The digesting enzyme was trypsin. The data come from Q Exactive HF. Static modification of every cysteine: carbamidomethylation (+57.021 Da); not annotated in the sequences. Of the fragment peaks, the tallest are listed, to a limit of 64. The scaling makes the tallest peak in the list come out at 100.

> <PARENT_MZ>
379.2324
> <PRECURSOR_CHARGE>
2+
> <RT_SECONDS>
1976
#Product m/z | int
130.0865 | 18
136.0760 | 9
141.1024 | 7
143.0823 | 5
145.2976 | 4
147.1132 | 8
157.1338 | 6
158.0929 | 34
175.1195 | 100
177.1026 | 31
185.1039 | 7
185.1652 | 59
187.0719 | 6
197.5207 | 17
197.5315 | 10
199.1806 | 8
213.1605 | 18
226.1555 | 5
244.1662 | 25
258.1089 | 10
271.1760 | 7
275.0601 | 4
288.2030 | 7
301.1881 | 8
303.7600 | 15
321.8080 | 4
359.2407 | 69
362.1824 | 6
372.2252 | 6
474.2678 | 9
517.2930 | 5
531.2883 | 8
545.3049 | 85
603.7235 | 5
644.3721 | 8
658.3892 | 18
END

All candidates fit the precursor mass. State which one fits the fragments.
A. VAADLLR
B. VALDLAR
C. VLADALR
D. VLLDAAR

(C)

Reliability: 99%
Interpreted peaks: 175.1195 (y1), 545.3049 (y5), 359.2407 (y3), 185.1652 (a2), 158.0929 (y1-17), 658.3892 (y6), 213.1605 (b2), 258.1089 (int(ADA)), 474.2678 (y4), 288.2030 (y2), 271.1760 (y2-17), 187.0719 (int(AD))